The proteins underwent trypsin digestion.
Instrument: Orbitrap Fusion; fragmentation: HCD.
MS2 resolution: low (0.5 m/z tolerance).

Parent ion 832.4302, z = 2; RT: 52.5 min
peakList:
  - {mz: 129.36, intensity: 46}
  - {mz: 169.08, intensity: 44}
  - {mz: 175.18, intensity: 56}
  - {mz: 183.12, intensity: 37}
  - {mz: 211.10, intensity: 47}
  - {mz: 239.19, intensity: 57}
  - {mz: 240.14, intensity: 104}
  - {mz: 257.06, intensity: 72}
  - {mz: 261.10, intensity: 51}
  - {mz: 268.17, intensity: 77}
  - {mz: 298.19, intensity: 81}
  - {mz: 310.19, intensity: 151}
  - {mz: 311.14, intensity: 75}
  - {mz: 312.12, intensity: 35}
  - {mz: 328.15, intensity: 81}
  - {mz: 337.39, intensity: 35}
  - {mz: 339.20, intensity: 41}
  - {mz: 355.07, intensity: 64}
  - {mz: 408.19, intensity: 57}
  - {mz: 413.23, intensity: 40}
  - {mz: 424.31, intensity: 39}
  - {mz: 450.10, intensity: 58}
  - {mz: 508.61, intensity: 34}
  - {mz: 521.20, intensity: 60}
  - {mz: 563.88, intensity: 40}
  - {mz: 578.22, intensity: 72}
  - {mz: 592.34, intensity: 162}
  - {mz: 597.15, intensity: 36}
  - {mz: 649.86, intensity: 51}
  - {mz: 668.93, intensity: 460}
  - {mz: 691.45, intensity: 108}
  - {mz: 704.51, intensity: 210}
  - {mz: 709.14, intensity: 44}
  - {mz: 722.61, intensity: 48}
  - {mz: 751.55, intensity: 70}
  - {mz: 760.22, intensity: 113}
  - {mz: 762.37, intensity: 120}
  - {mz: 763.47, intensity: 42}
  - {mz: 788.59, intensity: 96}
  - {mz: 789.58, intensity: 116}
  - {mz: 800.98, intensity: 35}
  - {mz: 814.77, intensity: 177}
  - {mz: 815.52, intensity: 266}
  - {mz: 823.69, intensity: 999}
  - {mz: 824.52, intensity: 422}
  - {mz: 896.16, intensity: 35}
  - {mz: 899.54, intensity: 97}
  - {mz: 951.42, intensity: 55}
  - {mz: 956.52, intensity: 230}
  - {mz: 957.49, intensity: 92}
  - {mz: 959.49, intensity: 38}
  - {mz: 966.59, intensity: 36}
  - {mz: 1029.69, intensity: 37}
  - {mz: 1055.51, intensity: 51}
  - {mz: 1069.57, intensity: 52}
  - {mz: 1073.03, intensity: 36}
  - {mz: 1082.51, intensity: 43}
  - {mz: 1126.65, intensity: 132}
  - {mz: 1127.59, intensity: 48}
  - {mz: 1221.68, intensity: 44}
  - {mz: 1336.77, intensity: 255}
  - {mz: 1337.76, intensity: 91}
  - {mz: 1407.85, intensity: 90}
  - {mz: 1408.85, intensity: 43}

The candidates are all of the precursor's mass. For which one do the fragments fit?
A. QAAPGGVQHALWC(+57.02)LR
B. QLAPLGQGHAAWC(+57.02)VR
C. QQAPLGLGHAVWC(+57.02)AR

Best fit: C

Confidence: secure, 99%
Explained peaks: 175.18 [y1] | 239.19 [b2-H2O] | 240.14 [b2-NH3] | 257.06 [b2] | 310.19 [b3-H2O] | 328.15 [b3] | 408.19 [b4-NH3] | 521.20 [b5-NH3] | 563.88 [y10 2+] | 578.22 [b6-NH3] | 592.34 [y4] | 668.93 [y12 2+] | 691.45 [y5] | 704.51 [y13 2+] | 762.37 [y6] | 763.47 [y6 isotope] | 823.69 [precursor-H2O 2+] | 899.54 [y7] | 956.52 [y8] | 957.49 [y8 isotope] | 1069.57 [y9] | 1126.65 [y10] | 1127.59 [y10 isotope] | 1221.68 [y11-H2O] | 1336.77 [y12] | 1337.76 [y12 isotope] | 1407.85 [y13] | 1408.85 [y13 isotope]